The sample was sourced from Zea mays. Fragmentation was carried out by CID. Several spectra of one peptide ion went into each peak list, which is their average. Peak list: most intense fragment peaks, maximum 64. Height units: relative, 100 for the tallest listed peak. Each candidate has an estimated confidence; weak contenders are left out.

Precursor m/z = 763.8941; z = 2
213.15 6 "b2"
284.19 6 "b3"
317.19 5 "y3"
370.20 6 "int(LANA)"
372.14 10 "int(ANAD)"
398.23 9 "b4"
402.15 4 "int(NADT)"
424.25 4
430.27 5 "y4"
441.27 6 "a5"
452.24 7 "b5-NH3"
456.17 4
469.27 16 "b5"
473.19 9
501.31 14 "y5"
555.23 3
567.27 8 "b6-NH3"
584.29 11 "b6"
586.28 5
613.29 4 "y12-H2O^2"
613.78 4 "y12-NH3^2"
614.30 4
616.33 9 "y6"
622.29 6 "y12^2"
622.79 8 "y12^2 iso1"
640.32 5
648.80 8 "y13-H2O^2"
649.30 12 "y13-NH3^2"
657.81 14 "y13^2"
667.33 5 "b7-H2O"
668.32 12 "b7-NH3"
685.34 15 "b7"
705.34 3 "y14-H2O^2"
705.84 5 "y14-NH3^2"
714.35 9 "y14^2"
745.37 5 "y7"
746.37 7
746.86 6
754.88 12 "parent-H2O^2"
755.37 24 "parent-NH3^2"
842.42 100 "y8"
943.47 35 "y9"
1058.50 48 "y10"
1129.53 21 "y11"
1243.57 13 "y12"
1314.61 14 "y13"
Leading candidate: VLANADTPEDALAAR [99%]
Mods: none
Molecular formula: C64H107N19O24
Intensity explained: 91%
Backbone bonds with an ion: 12 of 14
Species: Zea mays
Order not fixed by the main ion series: A13-R15